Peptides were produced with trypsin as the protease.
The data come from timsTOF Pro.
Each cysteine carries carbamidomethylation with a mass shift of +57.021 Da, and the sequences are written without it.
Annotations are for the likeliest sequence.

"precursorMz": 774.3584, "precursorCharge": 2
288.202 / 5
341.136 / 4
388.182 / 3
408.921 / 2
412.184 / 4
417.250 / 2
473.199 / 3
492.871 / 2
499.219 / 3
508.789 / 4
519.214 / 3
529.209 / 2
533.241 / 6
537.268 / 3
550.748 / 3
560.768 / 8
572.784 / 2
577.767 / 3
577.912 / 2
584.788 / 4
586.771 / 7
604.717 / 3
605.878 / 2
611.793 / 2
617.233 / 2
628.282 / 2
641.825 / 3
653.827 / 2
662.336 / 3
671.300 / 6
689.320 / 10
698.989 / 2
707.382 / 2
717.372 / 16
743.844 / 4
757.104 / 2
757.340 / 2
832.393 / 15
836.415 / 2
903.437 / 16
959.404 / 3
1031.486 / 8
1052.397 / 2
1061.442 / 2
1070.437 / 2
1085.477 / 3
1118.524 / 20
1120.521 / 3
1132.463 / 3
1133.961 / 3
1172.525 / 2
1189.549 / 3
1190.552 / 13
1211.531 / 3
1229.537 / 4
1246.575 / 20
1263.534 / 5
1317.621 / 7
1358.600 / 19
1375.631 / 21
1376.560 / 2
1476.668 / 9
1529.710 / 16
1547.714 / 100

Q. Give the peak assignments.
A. 288.202 (y2), 417.250 (y3), 717.372 (y5), 832.393 (y6), 903.437 (y7), 1031.486 (y8), 1118.524 (y9), 1189.549 (y10), 1246.575 (y11), 1375.631 (y12), 1476.668 (y13), 537.268 (y4-NH3), 1172.525 (y10-NH3), 586.771 (y10-NH3^2+), 1229.537 (y11-NH3), 1358.600 (y12-NH3), 412.184 (b5-H2O), 499.219 (b6-H2O), 1547.714 (parent)

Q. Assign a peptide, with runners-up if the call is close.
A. ATEGASQADYHELR [0.99]